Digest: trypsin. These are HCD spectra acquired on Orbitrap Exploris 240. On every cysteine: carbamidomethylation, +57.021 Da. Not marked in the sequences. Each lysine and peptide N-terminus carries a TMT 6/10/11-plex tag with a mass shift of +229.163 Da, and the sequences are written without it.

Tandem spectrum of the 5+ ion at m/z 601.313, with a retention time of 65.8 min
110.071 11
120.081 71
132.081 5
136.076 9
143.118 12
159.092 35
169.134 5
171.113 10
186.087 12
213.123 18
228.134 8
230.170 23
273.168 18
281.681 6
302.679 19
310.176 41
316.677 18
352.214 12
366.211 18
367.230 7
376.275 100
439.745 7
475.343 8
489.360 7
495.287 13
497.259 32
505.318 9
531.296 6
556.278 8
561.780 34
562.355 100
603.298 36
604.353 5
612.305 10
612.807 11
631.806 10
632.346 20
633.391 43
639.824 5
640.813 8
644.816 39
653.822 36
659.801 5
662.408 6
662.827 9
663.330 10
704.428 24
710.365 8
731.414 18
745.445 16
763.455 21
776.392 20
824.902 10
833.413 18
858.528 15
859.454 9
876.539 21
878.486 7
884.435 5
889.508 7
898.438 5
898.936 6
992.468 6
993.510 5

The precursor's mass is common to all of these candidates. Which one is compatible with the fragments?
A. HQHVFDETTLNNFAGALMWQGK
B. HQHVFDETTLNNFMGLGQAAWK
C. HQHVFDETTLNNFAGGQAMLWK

The peptide is HQHVFDETTLNNFMGLGQAAWK (B). Matched b and y ions by option: 16 for A, 21 for B and 18 for C.

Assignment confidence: 0.99
What each peak is:
imm. H 110.071
imm. F 120.081
int GL-CO 143.118
imm. W 159.092
int GL 171.113
int GQ 186.087
int LN 228.134
cleaved tag 230.170
y2-NH3++ 273.168
y2++ 281.681
b3++ 316.677
b4++ 366.211
b1 367.230
y1 376.275
b5++ 439.745
b2 495.287
b6++ 497.259
b7++ 561.780
y2 562.355
b8-H2O++ 603.298
a3 604.353
b8++ 612.305
b8++ iso1 612.807
b3 632.346
y3 633.391
b9-H2O++ 653.822
b9++ 662.827
b9++ iso1 663.330
y4 704.428
b10-H2O++ 710.365
b4 731.414
b11++ 776.392
b12-NH3++ 824.902
b12++ 833.413
b5 878.486
y6 889.508
b13-NH3++ 898.438
b13-NH3++ iso1 898.936
b15-NH3++ 992.468
b6 993.510